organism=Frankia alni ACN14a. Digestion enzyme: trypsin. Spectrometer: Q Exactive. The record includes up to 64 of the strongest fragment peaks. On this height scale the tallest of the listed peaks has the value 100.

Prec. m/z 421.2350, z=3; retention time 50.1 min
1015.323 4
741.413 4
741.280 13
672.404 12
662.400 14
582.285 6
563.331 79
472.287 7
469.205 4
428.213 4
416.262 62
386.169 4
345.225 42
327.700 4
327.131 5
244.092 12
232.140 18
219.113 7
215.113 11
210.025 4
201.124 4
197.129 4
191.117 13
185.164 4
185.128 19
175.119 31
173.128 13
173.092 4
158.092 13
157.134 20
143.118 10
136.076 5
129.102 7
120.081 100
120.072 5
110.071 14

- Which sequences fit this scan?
  LAADGATVFALGR
Confidence in the match: firm, 99%
Runners-up: -

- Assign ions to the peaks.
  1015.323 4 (unassigned)
741.413 4 (unassigned)
741.280 13 (unassigned)
672.404 12 (unassigned)
662.400 14 (y6)
582.285 6 (b7-H2O)
563.331 79 (y5)
472.287 7 (unassigned)
469.205 4 (unassigned)
428.213 4 (b5)
416.262 62 (y4)
386.169 4 (unassigned)
345.225 42 (y3)
327.700 4 (unassigned)
327.131 5 (unassigned)
244.092 12 (internal ADG)
232.140 18 (y2)
219.113 7 (internal FA)
215.113 11 (y2-NH3)
210.025 4 (unassigned)
201.124 4 (internal TV)
197.129 4 (unassigned)
191.117 13 (internal FA-CO)
185.164 4 (unassigned)
185.128 19 (b2)
175.119 31 (y1)
173.128 13 (internal TV-CO)
173.092 4 (internal AT)
158.092 13 (y1-NH3)
157.134 20 (a2)
143.118 10 (unassigned)
136.076 5 (unassigned)
129.102 7 (unassigned)
120.081 100 (immonium F)
120.072 5 (unassigned)
110.071 14 (unassigned)

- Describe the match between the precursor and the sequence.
  Error +0.4 ppm vs. calculated m/z 421.2348.

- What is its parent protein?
  Short-chain type dehydrogenase/reductase (FRAAL6245, Q0RCF7), residues 38 to 50.

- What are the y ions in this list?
  y1, y2, y3, y4, y5 and y6.